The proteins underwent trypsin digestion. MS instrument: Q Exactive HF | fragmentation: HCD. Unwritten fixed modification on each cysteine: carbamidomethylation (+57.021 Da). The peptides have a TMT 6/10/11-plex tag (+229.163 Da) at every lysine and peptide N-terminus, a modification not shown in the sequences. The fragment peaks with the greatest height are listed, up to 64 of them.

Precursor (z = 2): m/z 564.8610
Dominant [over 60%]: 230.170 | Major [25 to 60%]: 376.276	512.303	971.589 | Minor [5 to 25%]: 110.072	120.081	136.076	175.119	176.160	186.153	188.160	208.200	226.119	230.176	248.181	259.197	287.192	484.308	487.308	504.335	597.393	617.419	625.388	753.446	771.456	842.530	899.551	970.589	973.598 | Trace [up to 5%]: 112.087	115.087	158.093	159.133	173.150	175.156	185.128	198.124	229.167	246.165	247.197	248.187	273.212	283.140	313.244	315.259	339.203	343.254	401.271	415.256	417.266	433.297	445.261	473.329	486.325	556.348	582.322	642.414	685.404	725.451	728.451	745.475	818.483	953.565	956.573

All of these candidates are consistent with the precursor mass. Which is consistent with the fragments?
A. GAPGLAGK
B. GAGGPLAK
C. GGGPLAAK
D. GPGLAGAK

Option A: GAPGLAGK. Matched b and y ion counts: 9 for A, 5 for B, 4 for C and 7 for D.

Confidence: very likely, 85%
Alternatives: GPAGLAGK: long shot, 10%
Assignments, assuming the first: 376.276 y1 | 433.297 y2 | 504.335 y3 | 617.419 y4 | 842.530 y7 | 287.192 b1 | 512.303 b4 | 625.388 b5 | 753.446 b7 | 486.325 y3-18 | 487.308 y3-17 | 259.197 a1 | 484.308 a4 | 597.393 a5 | 725.451 a7 | 556.348 parent-17^2 | 226.119 int(APG) | 339.203 int(APGL) | 230.170 tag ion